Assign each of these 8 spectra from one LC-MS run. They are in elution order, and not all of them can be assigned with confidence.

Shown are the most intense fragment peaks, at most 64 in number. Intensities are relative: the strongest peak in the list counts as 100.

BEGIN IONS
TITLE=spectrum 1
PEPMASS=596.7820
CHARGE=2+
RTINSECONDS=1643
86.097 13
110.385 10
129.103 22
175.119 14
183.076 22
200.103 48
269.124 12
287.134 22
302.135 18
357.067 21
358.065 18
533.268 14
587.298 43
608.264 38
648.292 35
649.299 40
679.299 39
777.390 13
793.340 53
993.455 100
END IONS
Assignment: AQSLNASSDSGR - confident, 99%
Mods: none
Intensity explained: 61%
Bonds covered: 6 of 11
Precursor neutral mass: 1191.549 Da
Peak annotations:
86.097: immonium L/I
175.119: y(1)
183.076: b(2)-NH3
200.103: b(2)
269.124: b(3)-H2O
287.134: b(3)
608.264: y(6)
679.299: y(7)
793.340: y(8)
993.455: y(10)

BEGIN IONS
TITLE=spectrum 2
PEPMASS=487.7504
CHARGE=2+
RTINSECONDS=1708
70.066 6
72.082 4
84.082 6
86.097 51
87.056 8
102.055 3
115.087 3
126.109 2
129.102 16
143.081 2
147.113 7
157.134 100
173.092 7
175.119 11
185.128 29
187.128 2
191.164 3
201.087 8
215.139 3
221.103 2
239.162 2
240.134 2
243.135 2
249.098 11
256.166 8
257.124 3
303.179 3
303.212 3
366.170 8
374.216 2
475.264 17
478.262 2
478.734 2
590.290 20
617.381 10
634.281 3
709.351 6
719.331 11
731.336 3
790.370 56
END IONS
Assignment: AIAEDTAQR - confident, 99%
Mods: none
Intensity explained: 73%
Bonds covered: 7 of 8
Precursor neutral mass: 973.486 Da
Peak annotations:
86.097: immonium L/I
102.055: immonium E
157.134: a(2)
173.092: int(TA)
175.119: y(1)
185.128: b(2)
201.087: int(AE)
256.166: b(3)
303.179: y(2)
374.216: y(3)
475.264: y(4)
590.290: y(5)
719.331: y(6)
790.370: y(7)

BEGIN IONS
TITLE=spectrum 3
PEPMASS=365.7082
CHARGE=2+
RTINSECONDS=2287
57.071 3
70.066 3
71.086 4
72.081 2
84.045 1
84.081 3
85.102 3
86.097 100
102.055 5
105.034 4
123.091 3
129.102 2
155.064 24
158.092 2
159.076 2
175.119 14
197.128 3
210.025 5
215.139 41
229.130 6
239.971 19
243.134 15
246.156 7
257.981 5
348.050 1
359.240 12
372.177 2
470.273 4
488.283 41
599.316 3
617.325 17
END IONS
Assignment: LEAQAAK - unlikely, 20%; ELAQAAK - unlikely, 15%
Precursor neutral mass: 729.402 Da
Peak annotations for the first candidate:
84.045: immonium E-H2O
84.081: immonium K-NH3
86.097: immonium L/I
102.055: immonium E
129.102: y(1)-H2O
215.139: a(2)
243.134: b(2)
488.283: y(5)
599.316: y(6)-H2O
617.325: y(6)

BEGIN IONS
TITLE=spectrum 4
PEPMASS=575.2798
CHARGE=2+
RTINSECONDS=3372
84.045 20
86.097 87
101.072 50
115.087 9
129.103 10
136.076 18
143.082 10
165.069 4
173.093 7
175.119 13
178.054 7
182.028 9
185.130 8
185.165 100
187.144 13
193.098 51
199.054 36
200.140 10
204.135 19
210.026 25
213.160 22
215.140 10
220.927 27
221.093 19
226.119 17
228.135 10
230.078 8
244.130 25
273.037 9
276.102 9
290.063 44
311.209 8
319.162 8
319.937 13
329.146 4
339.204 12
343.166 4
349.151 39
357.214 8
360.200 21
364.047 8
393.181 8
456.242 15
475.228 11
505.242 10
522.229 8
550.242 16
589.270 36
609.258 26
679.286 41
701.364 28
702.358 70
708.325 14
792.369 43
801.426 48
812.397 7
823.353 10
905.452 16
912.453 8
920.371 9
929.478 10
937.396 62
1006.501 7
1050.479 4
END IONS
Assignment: VINDVSEMDK - probable, 90%
Mods: none
Intensity explained: 31%
Bonds covered: 7 of 9
Precursor neutral mass: 1148.545 Da
Peak annotations:
84.045: immonium E-H2O
86.097: immonium L/I
129.103: y(1)-H2O
185.165: a(2)
213.160: b(2)
244.130: y(2)-H2O
329.146: int(NDV)
393.181: y(3)
522.229: y(4)
609.258: y(5)
708.325: y(6)
823.353: y(7)
920.371: y(8)-NH3
937.396: y(8)
1050.479: y(9)
Looks chimeric with: AATLLETC[+57.0215]NR [z=2] - b(2) 143.082, y(1) 175.119, b(4) 357.214, y(4) 550.242, y(5) 679.286, y(6) 792.369, y(7) 905.452, y(8) 1006.501

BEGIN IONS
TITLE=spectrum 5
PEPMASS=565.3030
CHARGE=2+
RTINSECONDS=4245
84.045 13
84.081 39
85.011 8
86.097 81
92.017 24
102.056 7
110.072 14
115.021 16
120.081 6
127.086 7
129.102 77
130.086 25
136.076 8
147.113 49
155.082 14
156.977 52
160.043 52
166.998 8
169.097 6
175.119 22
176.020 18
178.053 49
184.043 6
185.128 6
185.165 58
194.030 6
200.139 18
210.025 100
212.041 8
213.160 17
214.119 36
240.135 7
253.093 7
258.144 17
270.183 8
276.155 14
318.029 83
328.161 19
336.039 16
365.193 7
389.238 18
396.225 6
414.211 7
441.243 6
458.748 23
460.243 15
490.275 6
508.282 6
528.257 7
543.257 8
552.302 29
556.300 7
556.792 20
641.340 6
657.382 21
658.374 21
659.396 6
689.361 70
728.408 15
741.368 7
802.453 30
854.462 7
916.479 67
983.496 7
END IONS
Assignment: GGVNIHYLEK - confident, 99%
Mods: none
Intensity explained: 50%
Bonds covered: 8 of 9
Precursor neutral mass: 1128.591 Da
Peak annotations:
84.045: immonium E-H2O
84.081: immonium K-NH3
86.097: immonium L/I
102.056: immonium E
110.072: immonium H
129.102: y(1)-H2O
130.086: y(1)-NH3
136.076: immonium Y
147.113: y(1)
214.119: b(3)
258.144: y(2)-H2O
276.155: y(2)
328.161: b(4)
365.193: int(NIH)
389.238: y(3)
414.211: int(IHY)
441.243: b(5)
458.748: y(7)^2
508.282: y(8)^2
528.257: int(NIHY)
543.257: int(HYLE)
552.302: y(4)
556.300: precursor-H2O^2
556.792: precursor-NH3^2
689.361: y(5)
741.368: b(7)
802.453: y(6)
916.479: y(7)
983.496: b(9)

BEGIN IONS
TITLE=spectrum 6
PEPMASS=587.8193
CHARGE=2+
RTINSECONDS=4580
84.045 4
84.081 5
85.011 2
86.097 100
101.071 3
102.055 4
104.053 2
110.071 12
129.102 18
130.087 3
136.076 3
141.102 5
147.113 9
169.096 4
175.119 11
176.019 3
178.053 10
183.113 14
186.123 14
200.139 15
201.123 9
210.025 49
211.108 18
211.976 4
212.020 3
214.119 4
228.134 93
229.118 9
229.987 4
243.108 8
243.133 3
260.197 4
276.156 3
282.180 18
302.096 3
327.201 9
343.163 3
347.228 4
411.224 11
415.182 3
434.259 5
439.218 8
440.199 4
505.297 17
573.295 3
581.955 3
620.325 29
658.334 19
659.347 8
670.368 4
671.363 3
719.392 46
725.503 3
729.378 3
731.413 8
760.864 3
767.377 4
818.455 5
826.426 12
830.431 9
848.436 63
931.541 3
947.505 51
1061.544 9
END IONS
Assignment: LNVEVDASSIK - confident, 99%
Mods: none
Intensity explained: 70%
Bonds covered: 10 of 10
Precursor neutral mass: 1173.624 Da
Peak annotations:
84.045: immonium E-H2O
84.081: immonium K-NH3
86.097: immonium L/I
102.055: immonium E
129.102: y(1)-H2O
130.087: y(1)-NH3
147.113: y(1)
183.113: int(SI-H2O)
186.123: int(NV-CO)
200.139: a(2)
201.123: int(SI)
211.108: b(2)-NH3
214.119: int(NV)
228.134: b(2)
229.118: int(VE)
260.197: y(2)
327.201: b(3)
343.163: int(NVE)
347.228: y(3)
415.182: int(EVDA)
434.259: y(4)
439.218: b(4)-NH3
505.297: y(5)
620.325: y(6)
719.392: y(7)
830.431: y(8)-H2O
848.436: y(8)
947.505: y(9)
1061.544: y(10)

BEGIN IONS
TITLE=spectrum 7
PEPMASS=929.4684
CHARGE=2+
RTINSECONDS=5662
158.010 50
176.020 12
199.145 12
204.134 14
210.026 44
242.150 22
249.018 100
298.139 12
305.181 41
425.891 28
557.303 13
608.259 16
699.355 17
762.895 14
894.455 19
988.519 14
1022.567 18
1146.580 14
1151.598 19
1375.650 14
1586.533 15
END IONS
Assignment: VSEEYVEKFTNGAVTGK - probable, 90%
Mods: none
Intensity explained: 30%
Bonds covered: 6 of 16
Precursor neutral mass: 1856.922 Da
Peak annotations:
204.134: y(2)
298.139: b(3)-H2O
305.181: y(3)
608.259: b(5)
762.895: y(14)-H2O^2
894.455: y(9)
1022.567: y(10)
1151.598: y(11)

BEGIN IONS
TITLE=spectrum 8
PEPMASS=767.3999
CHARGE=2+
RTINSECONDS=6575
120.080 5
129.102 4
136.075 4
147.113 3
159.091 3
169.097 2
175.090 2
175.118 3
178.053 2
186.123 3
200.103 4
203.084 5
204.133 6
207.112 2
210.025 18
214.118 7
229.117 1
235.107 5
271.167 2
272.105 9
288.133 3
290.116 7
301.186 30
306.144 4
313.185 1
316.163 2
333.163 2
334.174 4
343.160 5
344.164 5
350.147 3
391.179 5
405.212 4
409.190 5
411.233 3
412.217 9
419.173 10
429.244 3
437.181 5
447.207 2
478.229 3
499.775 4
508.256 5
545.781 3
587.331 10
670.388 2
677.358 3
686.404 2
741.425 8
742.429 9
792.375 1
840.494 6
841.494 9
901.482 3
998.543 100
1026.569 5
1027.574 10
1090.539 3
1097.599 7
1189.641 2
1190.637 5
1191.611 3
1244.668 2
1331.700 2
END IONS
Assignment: MASFVPTNVPIAMR - confident, 99%
Mods: none
Intensity explained: 54%
Bonds covered: 8 of 13
Precursor neutral mass: 1532.785 Da
Peak annotations:
120.080: immonium F
175.090: a(2)
175.118: y(1)
186.123: int(NV-CO)
203.084: b(2)
207.112: int(SF-CO)
214.118: int(NV)
235.107: int(SF)
272.105: b(3)-H2O
288.133: int(ASF-H2O)
290.116: b(3)
306.144: int(ASF)
316.163: int(SFV-H2O)
334.174: int(SFV)
405.212: int(ASFV)
409.190: a(4)
412.217: int(VPTN)
419.173: b(4)-H2O
437.181: b(4)
499.775: y(9)^2
587.331: y(5)
686.404: y(6)
901.482: y(8)
998.543: y(9)
1097.599: y(10)
1244.668: y(11)
1331.700: y(12)

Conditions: The biological source of the sample is Pseudomonas aeruginosa PAO1. Sample conditions: strain: PAO1; material: cell lysate; medium: iron-starvation medium. The peptides result from digestion with trypsin. MS instrument: Q Exactive.